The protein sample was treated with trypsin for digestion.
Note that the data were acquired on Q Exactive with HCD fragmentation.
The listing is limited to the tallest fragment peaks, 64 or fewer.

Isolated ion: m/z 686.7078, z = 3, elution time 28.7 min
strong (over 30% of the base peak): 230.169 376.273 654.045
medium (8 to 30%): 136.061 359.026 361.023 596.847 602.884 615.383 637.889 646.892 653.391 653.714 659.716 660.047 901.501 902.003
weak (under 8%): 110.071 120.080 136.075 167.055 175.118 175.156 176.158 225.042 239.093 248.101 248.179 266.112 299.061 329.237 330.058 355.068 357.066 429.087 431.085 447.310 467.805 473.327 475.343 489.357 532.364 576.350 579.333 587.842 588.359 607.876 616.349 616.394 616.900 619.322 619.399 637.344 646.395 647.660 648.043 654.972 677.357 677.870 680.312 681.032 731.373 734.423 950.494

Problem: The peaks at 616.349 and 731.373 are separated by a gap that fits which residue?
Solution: Gap: 115.024 | Match: aspartate (D) | Residue mass: 115.027

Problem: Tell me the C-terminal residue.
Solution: Lysine, K.

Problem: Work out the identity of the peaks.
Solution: 376.27 y1; 447.31 y2; 576.35 y3; 329.24 b1; 616.35 b4; 731.37 b5; 615.38 y7-H3PO4^2+; 579.33 b7-H3PO4^2+; 654.05 p-H3PO4^3+; 681.03 p-NH3^3+; 230.17 cleaved tag

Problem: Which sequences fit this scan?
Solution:
1) [TMT6plex]-VSAEDK[TMT6plex]S[Phospho]NIEAK[TMT6plex] | confident

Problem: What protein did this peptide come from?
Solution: Chaperone protein DnaK (dnaK, P30721), residues 529 to 540.